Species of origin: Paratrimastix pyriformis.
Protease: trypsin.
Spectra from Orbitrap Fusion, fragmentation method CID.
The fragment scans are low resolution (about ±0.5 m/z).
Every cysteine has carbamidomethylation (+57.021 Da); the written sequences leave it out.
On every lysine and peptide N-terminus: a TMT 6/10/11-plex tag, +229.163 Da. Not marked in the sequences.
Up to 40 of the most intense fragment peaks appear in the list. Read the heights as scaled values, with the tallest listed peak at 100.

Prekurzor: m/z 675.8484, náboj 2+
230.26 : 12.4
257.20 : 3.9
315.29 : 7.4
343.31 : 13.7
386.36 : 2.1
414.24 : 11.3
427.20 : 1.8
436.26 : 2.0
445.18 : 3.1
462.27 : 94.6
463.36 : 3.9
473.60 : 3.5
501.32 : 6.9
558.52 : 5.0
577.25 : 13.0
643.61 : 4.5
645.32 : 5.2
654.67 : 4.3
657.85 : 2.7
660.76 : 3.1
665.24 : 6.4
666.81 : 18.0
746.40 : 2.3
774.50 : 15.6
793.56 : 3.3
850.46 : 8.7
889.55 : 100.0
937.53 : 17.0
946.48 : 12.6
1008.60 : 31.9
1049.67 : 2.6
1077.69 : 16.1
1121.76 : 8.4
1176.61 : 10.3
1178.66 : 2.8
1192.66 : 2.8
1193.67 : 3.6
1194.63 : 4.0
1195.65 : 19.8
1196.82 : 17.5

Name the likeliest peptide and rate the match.
LASGSEDGMVR, 99%

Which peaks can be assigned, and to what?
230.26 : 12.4 n/a
257.20 : 3.9 y2-NH3
315.29 : 7.4 a1
343.31 : 13.7 b1
386.36 : 2.1 a2
414.24 : 11.3 b2
427.20 : 1.8 n/a
436.26 : 2.0 n/a
445.18 : 3.1 y4-NH3
462.27 : 94.6 y4
463.36 : 3.9 y4 isotope
473.60 : 3.5 n/a
501.32 : 6.9 b3
558.52 : 5.0 b4
577.25 : 13.0 y5
643.61 : 4.5 n/a
645.32 : 5.2 b5
654.67 : 4.3 n/a
657.85 : 2.7 n/a
660.76 : 3.1 n/a
665.24 : 6.4 n/a
666.81 : 18.0 prec-H2O^2
746.40 : 2.3 a6
774.50 : 15.6 b6
793.56 : 3.3 y7
850.46 : 8.7 y8
889.55 : 100.0 b7
937.53 : 17.0 y9
946.48 : 12.6 b8
1008.60 : 31.9 y10
1049.67 : 2.6 a9
1077.69 : 16.1 b9
1121.76 : 8.4 n/a
1176.61 : 10.3 b10
1178.66 : 2.8 n/a
1192.66 : 2.8 n/a
1193.67 : 3.6 n/a
1194.63 : 4.0 n/a
1195.65 : 19.8 n/a
1196.82 : 17.5 n/a

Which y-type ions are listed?
y4, y5, y7, y8, y9 and y10.